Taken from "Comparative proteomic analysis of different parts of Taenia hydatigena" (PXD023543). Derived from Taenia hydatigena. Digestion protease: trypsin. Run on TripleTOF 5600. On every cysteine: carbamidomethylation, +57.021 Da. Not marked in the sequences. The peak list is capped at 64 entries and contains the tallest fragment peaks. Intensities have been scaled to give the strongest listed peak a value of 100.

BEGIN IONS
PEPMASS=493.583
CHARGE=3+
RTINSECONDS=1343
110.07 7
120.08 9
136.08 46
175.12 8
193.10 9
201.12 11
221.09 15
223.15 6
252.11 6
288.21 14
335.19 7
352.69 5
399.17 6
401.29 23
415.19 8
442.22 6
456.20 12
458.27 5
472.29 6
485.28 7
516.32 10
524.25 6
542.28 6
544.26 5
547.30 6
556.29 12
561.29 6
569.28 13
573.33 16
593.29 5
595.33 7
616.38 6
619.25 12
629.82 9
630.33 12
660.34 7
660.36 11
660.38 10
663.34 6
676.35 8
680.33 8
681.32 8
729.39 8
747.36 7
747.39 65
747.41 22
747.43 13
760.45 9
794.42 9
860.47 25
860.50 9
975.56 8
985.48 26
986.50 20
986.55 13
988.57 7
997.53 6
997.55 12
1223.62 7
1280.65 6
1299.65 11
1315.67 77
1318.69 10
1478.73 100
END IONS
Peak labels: 110.07: imm H | 120.08: imm F | 136.08: imm Y | 175.12: y1 | 193.10: a2 | 201.12: int(IS) | 221.09: b2 | 288.21: y2 | 401.29: y3 | 456.20: int(GFNH) | 516.32: y4 | 547.30: y10-H2O++ | 556.29: y10++ | 573.33: y5 | 629.82: y11++ | 660.36: y6 | 729.39: y7-H2O | 747.39: y7 | 860.47: y8 | 997.55: y9 | 1315.67: y12 | 1478.73: prec
Proposed sequence: YGFNHISSGDLLR
Certainty: 65%
Alternatives: YGFNHLSSGDLLR, probability 30%
Precursor neutral mass: 1477.727 Da